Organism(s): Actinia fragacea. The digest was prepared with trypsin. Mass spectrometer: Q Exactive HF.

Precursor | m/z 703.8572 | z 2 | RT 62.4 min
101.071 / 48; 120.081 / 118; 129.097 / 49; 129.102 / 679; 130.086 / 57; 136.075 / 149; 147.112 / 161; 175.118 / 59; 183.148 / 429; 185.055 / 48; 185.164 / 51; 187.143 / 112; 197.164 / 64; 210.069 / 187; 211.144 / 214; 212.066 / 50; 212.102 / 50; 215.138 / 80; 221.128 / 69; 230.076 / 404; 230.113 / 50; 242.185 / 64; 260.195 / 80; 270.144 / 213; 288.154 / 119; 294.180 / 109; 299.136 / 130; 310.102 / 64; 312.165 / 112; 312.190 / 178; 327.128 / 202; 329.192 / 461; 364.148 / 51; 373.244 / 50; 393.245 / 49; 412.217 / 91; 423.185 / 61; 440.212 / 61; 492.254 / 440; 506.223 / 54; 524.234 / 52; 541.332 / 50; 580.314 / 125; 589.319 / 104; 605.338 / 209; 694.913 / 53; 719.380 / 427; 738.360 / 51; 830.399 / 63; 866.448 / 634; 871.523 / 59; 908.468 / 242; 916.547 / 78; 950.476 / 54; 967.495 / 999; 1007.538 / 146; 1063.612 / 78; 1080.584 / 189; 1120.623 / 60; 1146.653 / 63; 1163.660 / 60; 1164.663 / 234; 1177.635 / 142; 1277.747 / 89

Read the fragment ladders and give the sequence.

Precursor at m/z 703.8572 and 2+, hence neutral mass 1405.700 Da.

y series, read from the C-terminus, beginning at water plus a proton (19.018):
y1 175.118: +156.100 = R
y3 329.192: +154.074 = a gap, perhaps G + P
y4 492.254: +163.062 = Y
y5 605.338: +113.084 = L/I
y6 719.380: +114.042 = N
y7 866.448: +147.068 = F
y8 967.495: +101.047 = T
y9 1080.584: +113.089 = L/I
y10 1177.635: +97.051 = P
Mass difference, last y ion to MH+: 229.07 = a gap, perhaps D + N

b ladder from the N-terminus, baseline proton = 1.007:
b2 230.076: +229.069 = a gap, perhaps D + N
b3 327.128: +97.052 = P
b4 440.212: +113.084 = L/I

Together the steps give {229.069}PLTFNLY{154.074}R, with each open stretch written as its mass. L is written for L/I.

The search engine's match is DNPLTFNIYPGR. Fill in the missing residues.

Gap 229.069 -> DN (229.070)
Gap 154.074 -> PG (154.074)
Whole peptide: calculated 1405.699 Da, measured 1405.700.

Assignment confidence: very high
Peaks accounted for: 120.081 imm. F, 136.075 imm. Y, 175.118 y1, 183.148 internal PL-CO, 187.143 internal LT-CO, 211.144 internal PL, 212.066 b2-H2O, 212.102 internal NP, 215.138 internal LT, 230.076 b2, 294.180 internal PLT-H2O, 299.136 a3, 310.102 b3-NH3, 312.165 y3-NH3, 312.190 internal PLT, 327.128 b3, 329.192 y3, 412.217 a4, 423.185 b4-NH3, 440.212 b4, 492.254 y4, 524.234 b5-NH3, 580.314 y10-H2O++, 589.319 y10++, 605.338 y5, 719.380 y6, 866.448 y7, 950.476 y8-NH3, 967.495 y8, 1080.584 y9, 1177.635 y10
Likely interfering peptide: STVIVGLTDEFVK, charge 2, m/z 704.39; its peaks: 147.112 y1, 288.154 b3, 393.245 y3, 738.360 y6, 908.468 y8, 1007.538 y9, 1120.623 y10